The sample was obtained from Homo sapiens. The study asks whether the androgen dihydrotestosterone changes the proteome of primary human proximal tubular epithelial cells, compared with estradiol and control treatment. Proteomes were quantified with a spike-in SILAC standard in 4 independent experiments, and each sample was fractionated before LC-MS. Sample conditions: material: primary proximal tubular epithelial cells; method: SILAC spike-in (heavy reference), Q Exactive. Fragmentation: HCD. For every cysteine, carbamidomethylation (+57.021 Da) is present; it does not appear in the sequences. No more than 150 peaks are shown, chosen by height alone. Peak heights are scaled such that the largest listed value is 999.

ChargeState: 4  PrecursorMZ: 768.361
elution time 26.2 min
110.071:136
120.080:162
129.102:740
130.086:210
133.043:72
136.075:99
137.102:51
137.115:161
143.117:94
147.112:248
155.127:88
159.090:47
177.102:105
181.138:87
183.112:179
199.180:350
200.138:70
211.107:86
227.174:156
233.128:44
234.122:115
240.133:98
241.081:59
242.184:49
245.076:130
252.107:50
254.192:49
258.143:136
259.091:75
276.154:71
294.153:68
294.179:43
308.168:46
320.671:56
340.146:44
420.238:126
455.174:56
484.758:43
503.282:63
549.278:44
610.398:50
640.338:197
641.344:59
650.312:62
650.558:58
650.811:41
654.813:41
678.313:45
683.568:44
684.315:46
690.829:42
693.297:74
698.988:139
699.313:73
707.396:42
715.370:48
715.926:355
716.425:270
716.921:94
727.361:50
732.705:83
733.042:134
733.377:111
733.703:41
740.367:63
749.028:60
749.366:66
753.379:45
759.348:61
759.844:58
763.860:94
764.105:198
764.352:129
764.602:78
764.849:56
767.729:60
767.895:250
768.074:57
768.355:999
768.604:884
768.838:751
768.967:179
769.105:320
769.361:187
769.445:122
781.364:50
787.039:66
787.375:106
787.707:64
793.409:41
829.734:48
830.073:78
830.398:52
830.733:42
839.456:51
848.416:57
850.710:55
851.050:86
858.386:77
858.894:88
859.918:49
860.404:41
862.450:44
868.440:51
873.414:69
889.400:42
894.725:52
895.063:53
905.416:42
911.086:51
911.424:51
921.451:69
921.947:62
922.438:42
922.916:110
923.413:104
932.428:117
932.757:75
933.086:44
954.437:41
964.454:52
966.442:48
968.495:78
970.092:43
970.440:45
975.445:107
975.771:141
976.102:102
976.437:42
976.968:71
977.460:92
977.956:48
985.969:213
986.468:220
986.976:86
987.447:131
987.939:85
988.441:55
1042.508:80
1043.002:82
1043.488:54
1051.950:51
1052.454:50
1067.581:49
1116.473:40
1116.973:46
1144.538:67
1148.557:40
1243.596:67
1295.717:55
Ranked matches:
#1 (pyro)-QVEDEKNSFREQLEEEEEAKHNLEK - 99%
Monoisotopic mass: 3069.4163 Da | Matched intensity: 47% | Protein match: Myosin-9 (MYH9, P35579) | Location: 1333-1357 | Protein's organism: Homo sapiens
Assigned peaks:
- prec 4+, 768.355
- prec 4+ isotope, 768.604
- y1-H2O, 129.102
- y1, 147.112
- y1-NH3, 130.086
- prec-NH3 4+, 764.105
- y5, 640.338
- a2, 183.112
- immonium F, 120.080
- b24 3+ isotope, 975.771
- y2-H2O, 258.143
- immonium H, 110.071
- b16 2+, 987.447
- prec-NH3 4+ isotope, 764.352
- y7 2+, 420.238
- b23 3+, 932.428
- b15 2+, 922.916
- b24 3+, 975.445
- y19 3+ isotope, 787.375
- b15 2+ isotope, 923.413
- b24 3+ 2nd isotope, 976.102
- prec-H2O 4+, 763.860
- b14 2+ isotope, 858.894
- b2, 211.107
- b16 2+ isotope, 987.939
- prec-NH3 4+ 2nd isotope, 764.602
- y20 3+ isotope, 830.073
- y8, 968.495
- b14 2+, 858.386
- b23 3+ isotope, 932.757
- y2, 276.154
- y19 3+, 787.039
- y18 3+ isotope, 749.366
- y19 3+ 2nd isotope, 787.707
- y4, 503.282
- y18 3+, 749.028
- y5 isotope, 641.344
- y5 2+, 320.671
- prec-NH3 4+ 3rd isotope, 764.849
- b4, 455.174
- b16 2+ 2nd isotope, 988.441
- b22 3+ isotope, 895.063
- b22 3+, 894.725
- y22 3+, 911.086
- y22 3+ isotope, 911.424
- b17 2+, 1051.950
- y7, 839.456
- b17 2+ isotope, 1052.454
- y20 3+, 829.734
- b18 2+ isotope, 1116.973
- y11 2+, 678.313
- y9 2+, 549.278
- y22 4+, 683.568
- b23 3+ 2nd isotope, 933.086
- b3, 340.146
- y8 2+, 484.758
- b24 3+ 3rd isotope, 976.437
- b18 2+, 1116.473